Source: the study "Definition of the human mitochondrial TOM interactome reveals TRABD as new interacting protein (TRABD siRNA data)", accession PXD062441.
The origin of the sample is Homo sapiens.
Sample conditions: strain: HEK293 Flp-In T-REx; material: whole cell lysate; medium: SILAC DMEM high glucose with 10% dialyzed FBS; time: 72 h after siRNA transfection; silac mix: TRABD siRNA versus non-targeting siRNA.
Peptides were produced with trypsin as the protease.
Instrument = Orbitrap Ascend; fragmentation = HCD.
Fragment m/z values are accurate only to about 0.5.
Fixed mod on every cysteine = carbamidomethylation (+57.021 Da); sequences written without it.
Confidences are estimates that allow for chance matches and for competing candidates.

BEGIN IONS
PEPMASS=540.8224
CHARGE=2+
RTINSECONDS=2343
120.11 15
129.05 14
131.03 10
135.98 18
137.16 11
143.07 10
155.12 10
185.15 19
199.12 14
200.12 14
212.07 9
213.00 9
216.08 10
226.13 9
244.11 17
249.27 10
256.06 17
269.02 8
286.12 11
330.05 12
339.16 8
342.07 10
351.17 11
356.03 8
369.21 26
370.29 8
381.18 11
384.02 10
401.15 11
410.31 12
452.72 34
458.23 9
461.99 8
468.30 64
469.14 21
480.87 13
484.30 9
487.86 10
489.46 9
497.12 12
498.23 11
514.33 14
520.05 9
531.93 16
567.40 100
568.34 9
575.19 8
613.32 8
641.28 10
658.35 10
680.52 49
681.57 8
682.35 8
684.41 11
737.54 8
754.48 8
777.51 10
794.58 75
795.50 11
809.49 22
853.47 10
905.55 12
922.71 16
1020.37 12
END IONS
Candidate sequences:
1. ASQNLVVLAR[Label:13C(6)15N(4)] - almost certain, 99%
Formula: C40[13C]6H83N11[15N]4O14
Intensity explained: 51%
Bond coverage: 8 of 9
Protein match: Protein unc-45 homolog A (UNC45A, Q9H3U1)
Order taken from the database: A1-S2
Matched peaks: 185.15: y1, 256.06: y2, 369.21: y3, 468.30: y4, 567.40: y5, 680.52: y6, 794.58: y7, 922.71: y8, 461.99: y8 2+, 401.15: b4, 514.33: b5, 613.32: b6, 777.51: y7-NH3, 905.55: y8-NH3, 131.03: a2, 531.93: parent-H2O 2+, 370.29: y3 isotope, 469.14: y4 isotope, 568.34: y5 isotope, 681.57: y6 isotope, 795.50: y7 isotope